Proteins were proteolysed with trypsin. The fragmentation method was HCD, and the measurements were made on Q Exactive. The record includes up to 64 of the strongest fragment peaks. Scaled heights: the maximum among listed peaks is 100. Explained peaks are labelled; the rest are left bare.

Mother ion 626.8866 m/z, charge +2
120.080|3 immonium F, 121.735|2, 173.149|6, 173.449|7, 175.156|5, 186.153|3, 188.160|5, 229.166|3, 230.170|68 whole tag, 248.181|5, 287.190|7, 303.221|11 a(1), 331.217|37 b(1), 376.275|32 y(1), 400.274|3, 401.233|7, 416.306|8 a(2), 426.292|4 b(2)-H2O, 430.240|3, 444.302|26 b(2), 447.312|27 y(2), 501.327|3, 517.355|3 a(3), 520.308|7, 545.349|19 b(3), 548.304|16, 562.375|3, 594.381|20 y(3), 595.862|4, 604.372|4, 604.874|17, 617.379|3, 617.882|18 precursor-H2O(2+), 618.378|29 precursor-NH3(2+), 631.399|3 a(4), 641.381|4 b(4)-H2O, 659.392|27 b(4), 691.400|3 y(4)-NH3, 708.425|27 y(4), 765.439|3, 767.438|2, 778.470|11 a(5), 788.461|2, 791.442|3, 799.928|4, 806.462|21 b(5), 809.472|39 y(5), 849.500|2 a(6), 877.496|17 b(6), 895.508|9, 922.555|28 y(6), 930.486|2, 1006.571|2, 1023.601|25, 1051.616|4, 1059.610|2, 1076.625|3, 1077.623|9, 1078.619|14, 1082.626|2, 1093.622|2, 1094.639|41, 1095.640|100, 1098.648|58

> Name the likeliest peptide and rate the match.
[TMT6plex]-TLTNFAK[TMT6plex]
Estimated probability: 99%
Could also be: n/a

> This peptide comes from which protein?
Elongation factor 2 (LOS1, Q9ASR1), residues 221 to 227; the same sequence is also encoded elsewhere (other genes: 5).

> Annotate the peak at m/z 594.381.
The peak at m/z 594.381 comes from y(3), that is, the last 3 residues (FAK), charge 1+.

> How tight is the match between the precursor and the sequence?
Expected m/z 626.8869; deviation -0.5 ppm.